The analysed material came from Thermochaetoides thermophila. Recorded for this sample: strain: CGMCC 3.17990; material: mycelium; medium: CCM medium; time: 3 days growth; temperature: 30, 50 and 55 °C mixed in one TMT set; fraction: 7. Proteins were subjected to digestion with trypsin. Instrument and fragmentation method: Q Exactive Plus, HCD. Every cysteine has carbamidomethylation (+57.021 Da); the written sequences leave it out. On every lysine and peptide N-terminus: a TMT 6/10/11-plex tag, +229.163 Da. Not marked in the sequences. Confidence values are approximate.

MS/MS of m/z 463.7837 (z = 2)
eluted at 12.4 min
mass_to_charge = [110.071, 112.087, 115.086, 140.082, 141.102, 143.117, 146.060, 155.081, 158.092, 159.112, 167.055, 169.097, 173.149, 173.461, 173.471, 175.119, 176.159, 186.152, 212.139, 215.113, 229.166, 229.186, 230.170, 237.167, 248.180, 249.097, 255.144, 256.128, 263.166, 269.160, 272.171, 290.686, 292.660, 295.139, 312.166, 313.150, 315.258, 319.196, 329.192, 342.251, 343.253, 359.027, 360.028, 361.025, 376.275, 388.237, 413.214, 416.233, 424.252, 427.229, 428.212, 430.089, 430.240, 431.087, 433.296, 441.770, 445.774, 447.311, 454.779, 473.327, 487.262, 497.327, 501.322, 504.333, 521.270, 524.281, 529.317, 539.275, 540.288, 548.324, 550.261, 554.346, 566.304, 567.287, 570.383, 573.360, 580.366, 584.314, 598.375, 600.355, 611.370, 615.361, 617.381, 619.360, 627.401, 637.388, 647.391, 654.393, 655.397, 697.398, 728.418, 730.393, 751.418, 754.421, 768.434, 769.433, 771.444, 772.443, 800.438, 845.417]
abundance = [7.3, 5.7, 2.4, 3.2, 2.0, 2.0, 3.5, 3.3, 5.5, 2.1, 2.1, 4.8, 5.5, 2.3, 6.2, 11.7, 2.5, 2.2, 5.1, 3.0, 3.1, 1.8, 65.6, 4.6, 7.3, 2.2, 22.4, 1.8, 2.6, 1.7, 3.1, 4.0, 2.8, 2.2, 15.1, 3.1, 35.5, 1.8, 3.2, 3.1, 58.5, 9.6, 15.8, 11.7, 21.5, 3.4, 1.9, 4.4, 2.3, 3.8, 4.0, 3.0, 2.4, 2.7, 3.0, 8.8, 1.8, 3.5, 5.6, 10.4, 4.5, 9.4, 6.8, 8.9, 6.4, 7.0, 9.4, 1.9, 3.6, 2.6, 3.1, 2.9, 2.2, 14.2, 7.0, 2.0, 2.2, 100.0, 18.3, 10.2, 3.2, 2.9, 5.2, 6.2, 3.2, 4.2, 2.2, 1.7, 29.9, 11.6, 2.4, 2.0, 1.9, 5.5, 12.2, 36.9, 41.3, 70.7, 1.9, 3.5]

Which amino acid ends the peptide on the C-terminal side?
R = arginine.

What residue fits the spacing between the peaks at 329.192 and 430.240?
The difference is 101.048, which corresponds to threonine (T), residue mass 101.048.

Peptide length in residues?
A total of 7 residues.

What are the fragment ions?
y1 +R 175.119; y2 +P 272.171; y3 +G 329.192; y4 +T 430.240; y5 +G 487.262; y6 +P 584.314; y6^2 292.660; b1 +L 343.253; b3 +PG 497.327; b4 +T 598.375; b5 +G 655.397; y1-NH3 158.092; y2-NH3 255.144; y3-NH3 312.166; y4-NH3 413.214; y6-H2O 566.304; y6-NH3 567.287; b4-H2O 580.366; b5-H2O 637.388; a1 315.258; a4 570.383; a5 627.401; prec-H2O^2 454.779; internal PGT 256.128; internal PGTG 313.150; imm R-NH3 112.087; intact tag 230.170

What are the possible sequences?
LPGTGPR - 0.99

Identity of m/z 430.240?
The peak at m/z 430.240 belongs to y4, i.e. the last 4 residues (TGPR), charge 1+.

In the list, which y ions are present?
y1, y2, y3, y4, y5 and y6.

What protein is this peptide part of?
Putative golgi vesicle protein (CTHT_0032960, G0S5H3, Chaetomium thermophilum), residues 224 to 230.

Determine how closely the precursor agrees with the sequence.
The expected m/z is 463.7847, making the error -2.1 ppm.